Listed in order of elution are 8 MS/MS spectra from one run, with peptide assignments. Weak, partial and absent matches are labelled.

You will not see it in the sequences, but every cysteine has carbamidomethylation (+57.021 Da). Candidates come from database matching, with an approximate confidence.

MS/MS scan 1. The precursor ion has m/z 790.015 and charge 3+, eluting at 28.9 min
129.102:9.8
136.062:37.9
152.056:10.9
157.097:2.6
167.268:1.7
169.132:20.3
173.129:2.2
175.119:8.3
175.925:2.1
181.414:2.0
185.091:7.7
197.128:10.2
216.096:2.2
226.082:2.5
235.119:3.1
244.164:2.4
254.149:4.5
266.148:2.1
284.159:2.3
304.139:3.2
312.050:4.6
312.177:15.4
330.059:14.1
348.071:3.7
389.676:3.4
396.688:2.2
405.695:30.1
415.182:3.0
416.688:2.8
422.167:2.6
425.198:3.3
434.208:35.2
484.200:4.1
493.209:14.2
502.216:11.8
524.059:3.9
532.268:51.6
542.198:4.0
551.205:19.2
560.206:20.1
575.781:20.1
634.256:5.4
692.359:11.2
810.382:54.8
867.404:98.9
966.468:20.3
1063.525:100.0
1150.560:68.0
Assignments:
m/z 129.102: int. VG-CO
m/z 157.097: int. VG
m/z 169.132: int. PV-CO
m/z 175.119: y1
m/z 185.091: int. SP
m/z 197.128: int. PV
m/z 216.096: int. NT
m/z 235.119: int. PH
m/z 254.149: int. PVG
m/z 266.148: int. VSP-H2O
m/z 284.159: int. VSP
m/z 312.177: y2
m/z 396.688: y7-H2O 2+
m/z 405.695: y7 2+
m/z 425.198: y8-H2O 2+
m/z 434.208: y8 2+
m/z 532.268: y10 2+
m/z 551.205: b11-H2O 2+
m/z 560.206: b11 2+
m/z 575.781: y11 2+
m/z 810.382: y7
m/z 867.404: y8
m/z 966.468: y9
m/z 1063.525: y10
m/z 1150.560: y11
Putative peptide: SSS(+79.97)PHSSPGNTVSPVGPGSQEHR
Confidence in the match: 0.25
Alternatives: SSSPHSS(+79.97)PGNTVSPVGPGSQEHR, probability 0.25; SSSPHS(+79.97)SPGNTVSPVGPGSQEHR, probability 0.15; S(+79.97)SSPHSSPGNTVSPVGPGSQEHR, probability 0.10
Observed mass: 2367.023 Da

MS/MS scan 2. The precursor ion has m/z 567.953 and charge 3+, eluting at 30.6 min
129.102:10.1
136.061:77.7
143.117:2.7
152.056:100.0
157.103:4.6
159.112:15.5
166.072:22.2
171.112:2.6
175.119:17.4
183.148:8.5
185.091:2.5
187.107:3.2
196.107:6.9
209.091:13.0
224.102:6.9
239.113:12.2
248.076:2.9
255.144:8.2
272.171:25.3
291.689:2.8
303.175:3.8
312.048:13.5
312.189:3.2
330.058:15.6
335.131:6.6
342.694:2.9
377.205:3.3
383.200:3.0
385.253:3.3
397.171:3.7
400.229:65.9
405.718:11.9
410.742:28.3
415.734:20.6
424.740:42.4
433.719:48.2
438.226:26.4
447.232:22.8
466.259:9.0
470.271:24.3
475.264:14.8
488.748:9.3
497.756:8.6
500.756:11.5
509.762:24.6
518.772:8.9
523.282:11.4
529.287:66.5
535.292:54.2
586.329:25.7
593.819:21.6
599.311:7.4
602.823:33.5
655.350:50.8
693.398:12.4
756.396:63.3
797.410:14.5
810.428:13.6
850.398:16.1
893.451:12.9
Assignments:
m/z 175.119: y1
m/z 239.113: int. TH
m/z 255.144: y2-NH3
m/z 272.171: y2
m/z 312.189: int. PLT
m/z 383.200: b3-NH3
m/z 385.253: y3
m/z 400.229: b3
m/z 415.734: b7-H2O 2+
m/z 424.740: b7 2+
m/z 447.232: y8-H3PO4 2+
m/z 466.259: b8-H2O 2+
m/z 475.264: b8 2+
m/z 497.756: y9-H3PO4 2+
m/z 535.292: p-H3PO4 3+
m/z 586.329: y5
m/z 602.823: y11-H3PO4 2+
m/z 655.350: y6-H3PO4
m/z 693.398: b6-H2O
m/z 756.396: y7-H3PO4
m/z 893.451: y8-H3PO4
Putative peptide: RKDPLTHTS(+79.97)NSLPR
Confidence in the match: 0.90
Alternatives: n/a
Theoretical neutral mass: 1700.8359 Da | Observed mass: 1700.837 Da

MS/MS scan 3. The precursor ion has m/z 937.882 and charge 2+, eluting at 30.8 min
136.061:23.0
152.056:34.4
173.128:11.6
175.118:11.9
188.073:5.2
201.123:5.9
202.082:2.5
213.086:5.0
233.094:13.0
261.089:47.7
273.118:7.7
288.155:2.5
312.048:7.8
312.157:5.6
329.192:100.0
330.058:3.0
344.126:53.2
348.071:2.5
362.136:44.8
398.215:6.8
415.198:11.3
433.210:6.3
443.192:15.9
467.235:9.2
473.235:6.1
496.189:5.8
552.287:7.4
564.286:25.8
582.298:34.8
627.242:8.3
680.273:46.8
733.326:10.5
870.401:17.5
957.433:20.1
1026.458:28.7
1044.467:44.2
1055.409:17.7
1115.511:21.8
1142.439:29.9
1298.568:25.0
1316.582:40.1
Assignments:
m/z 173.128: int. TV-CO
m/z 175.118: y1
m/z 201.123: int. TV
m/z 202.082: int. SN
m/z 233.094: a2
m/z 261.089: b2
m/z 273.118: int. SNA
m/z 288.155: int. TVS
m/z 329.192: y3
m/z 344.126: b3-H2O
m/z 362.136: b3
m/z 398.215: y4-H3PO4
m/z 443.192: b4-H2O
m/z 496.189: y4
m/z 582.298: y6-H3PO4
m/z 680.273: y6
m/z 870.401: y9-H3PO4
m/z 957.433: y10-H3PO4
m/z 1044.467: y11-H3PO4
m/z 1055.409: y10
m/z 1115.511: y12-H3PO4
m/z 1142.439: y11
m/z 1316.582: y14-H3PO4
Putative peptide: METVSNASSSSNPSS(+79.97)PGR
Confidence in the match: 0.99
Alternatives: n/a
Theoretical neutral mass: 1873.7513 Da | Observed mass: 1873.749 Da

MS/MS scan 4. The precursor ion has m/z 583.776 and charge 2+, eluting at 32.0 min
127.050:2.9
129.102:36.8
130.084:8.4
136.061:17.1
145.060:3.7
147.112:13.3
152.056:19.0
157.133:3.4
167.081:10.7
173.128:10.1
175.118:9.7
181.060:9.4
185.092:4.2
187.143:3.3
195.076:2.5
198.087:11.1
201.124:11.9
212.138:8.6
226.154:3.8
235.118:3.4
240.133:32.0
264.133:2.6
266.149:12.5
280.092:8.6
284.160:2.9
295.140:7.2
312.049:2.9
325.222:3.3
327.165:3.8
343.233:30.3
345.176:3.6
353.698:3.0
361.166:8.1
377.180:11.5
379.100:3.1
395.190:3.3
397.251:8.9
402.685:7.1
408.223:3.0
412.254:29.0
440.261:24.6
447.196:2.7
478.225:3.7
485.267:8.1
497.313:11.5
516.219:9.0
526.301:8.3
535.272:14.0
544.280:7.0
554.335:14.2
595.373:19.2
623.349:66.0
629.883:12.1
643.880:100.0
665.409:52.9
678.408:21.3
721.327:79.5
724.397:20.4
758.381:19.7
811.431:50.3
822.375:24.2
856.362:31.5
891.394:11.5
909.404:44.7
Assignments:
m/z 127.050: b2-H2O
m/z 129.102: y1-H2O
m/z 130.084: y1-NH3
m/z 145.060: b2
m/z 147.112: y1
m/z 173.128: int. SI-CO
m/z 201.124: int. SI
m/z 240.133: b3-H2O
m/z 325.222: y3-H2O
m/z 327.165: b4-H2O
m/z 343.233: y3
m/z 345.176: b4
m/z 361.166: y6 2+
m/z 379.100: int. PNS(+79.97)
m/z 402.685: y7-H2O 2+
m/z 412.254: y4-H3PO4
m/z 526.301: y5-H3PO4
m/z 623.349: y6-H3PO4
m/z 721.327: y6
m/z 724.397: y7-H3PO4
m/z 811.431: y8-H3PO4
m/z 822.375: y7
m/z 891.394: y8-H2O
m/z 909.404: y8
Putative peptide: GSISTPNS(+79.97)PVK
Confidence in the match: 0.99
Alternatives: n/a
Theoretical neutral mass: 1165.5380 Da | Observed mass: 1165.537 Da

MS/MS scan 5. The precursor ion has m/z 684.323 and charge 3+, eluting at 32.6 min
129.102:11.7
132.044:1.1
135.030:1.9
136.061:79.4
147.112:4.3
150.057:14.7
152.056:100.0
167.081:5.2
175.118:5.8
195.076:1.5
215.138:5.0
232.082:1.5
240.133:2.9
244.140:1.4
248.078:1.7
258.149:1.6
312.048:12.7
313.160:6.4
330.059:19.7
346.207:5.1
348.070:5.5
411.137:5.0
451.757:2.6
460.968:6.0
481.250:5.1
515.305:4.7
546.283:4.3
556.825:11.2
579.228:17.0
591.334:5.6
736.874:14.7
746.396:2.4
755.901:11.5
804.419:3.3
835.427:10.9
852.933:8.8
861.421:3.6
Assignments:
m/z 129.102: y1-H2O
m/z 147.112: y1
m/z 244.140: b2
m/z 313.160: b3-H3PO4
m/z 346.207: y3
m/z 411.137: b3
m/z 481.250: b5-H3PO4
m/z 546.283: y5
m/z 579.228: b5
m/z 736.874: y14 2+
m/z 746.396: b8-H3PO4
m/z 835.427: y8
m/z 861.421: b9-H3PO4
Putative peptide: SRS(+79.97)PAPPADKEAFAAEAQK
Confidence in the match: 0.95
Alternatives: n/a
Theoretical neutral mass: 2049.9521 Da | Observed mass: 2049.947 Da

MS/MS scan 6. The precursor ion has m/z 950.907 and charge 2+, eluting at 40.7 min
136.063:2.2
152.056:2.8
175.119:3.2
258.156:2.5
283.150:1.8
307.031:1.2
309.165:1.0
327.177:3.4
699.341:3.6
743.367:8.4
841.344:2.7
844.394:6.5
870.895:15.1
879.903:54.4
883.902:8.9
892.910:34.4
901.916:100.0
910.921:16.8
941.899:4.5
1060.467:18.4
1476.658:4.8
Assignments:
m/z 175.119: y1
m/z 258.156: b2
m/z 327.177: b3-H3PO4
m/z 743.367: b7-H3PO4
m/z 841.344: b7
m/z 844.394: y7
m/z 901.916: p-H3PO4 2+
m/z 941.899: p-H2O 2+
m/z 1060.467: y9
m/z 1476.658: y13
Putative peptide: RTS(+79.97)STLDSEGTFNSYR
Confidence in the match: 0.85
Alternatives: n/a
Theoretical neutral mass: 1899.8000 Da | Observed mass: 1899.799 Da

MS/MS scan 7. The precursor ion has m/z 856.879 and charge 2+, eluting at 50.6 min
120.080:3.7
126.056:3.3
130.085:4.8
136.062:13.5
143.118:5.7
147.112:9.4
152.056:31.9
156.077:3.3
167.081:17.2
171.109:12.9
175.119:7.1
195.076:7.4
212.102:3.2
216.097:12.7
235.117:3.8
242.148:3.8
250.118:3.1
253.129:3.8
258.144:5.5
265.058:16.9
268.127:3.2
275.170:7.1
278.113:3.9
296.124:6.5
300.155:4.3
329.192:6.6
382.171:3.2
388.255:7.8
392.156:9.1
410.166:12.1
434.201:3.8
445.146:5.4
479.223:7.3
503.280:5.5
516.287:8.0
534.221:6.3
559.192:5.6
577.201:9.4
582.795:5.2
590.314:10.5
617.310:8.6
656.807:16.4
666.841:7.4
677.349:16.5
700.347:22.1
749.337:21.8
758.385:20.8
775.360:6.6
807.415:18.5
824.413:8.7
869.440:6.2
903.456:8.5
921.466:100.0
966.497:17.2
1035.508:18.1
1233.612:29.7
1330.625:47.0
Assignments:
m/z 120.080: imm F
m/z 130.085: y1-NH3
m/z 147.112: y1
m/z 212.102: int. NP
m/z 216.097: b2
m/z 242.148: int. LQ
m/z 258.144: y2-NH3
m/z 265.058: int. PS(+79.97)
m/z 275.170: y2
m/z 296.124: b3-NH3
m/z 382.171: b4-H3PO4
m/z 388.255: y3
m/z 479.223: b5-H3PO4
m/z 503.280: y4
m/z 534.221: int. PFSSD
m/z 559.192: b5-H2O
m/z 577.201: b5
m/z 590.314: y5
m/z 617.310: y11 2+
m/z 677.349: y6
m/z 700.347: y13-H3PO4 2+
m/z 749.337: y13 2+
m/z 824.413: y7
m/z 903.456: y8-H2O
m/z 921.466: y8
m/z 1035.508: y9
m/z 1233.612: y11
Putative peptide: TNPS(+79.97)PTNPFSSDLQK
Confidence in the match: 0.99
Alternatives: n/a
Theoretical neutral mass: 1711.7454 Da | Observed mass: 1711.743 Da

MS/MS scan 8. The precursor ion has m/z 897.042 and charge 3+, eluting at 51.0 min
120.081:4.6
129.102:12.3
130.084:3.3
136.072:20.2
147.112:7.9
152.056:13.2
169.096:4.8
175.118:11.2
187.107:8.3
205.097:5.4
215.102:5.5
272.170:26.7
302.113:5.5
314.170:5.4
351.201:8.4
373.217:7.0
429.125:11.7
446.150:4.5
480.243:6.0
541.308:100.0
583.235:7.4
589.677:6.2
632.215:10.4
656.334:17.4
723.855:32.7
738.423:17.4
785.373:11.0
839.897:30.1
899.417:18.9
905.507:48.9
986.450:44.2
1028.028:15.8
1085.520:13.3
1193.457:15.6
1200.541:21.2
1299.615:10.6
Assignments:
m/z 169.096: int. PA
m/z 175.118: y1
m/z 187.107: int. VS
m/z 215.102: int. VD
m/z 272.170: y2
m/z 314.170: int. VVD
m/z 373.217: y3
m/z 446.150: int. SNED
m/z 541.308: y5
m/z 589.677: b10 2+
m/z 656.334: y6
m/z 785.373: y7
m/z 899.417: y8
m/z 986.450: y9
m/z 1085.520: y10
m/z 1193.457: b11-H3PO4
m/z 1200.541: y11
m/z 1299.615: y12
Putative peptide: YDS(+79.97)DGDKSDDLVVDVSNEDPATPR
Confidence in the match: 0.55
Alternatives: YDSDGDKS(+79.97)DDLVVDVSNEDPATPR, probability 0.40
Observed mass: 2688.104 Da

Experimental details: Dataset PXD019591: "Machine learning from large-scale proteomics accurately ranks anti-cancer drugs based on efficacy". Sampled organism(s): Homo sapiens. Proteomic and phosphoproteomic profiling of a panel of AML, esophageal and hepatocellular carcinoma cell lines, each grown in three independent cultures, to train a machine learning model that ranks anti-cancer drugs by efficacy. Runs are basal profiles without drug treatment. The proteins were cleaved with trypsin. Source instrument: Q Exactive Plus.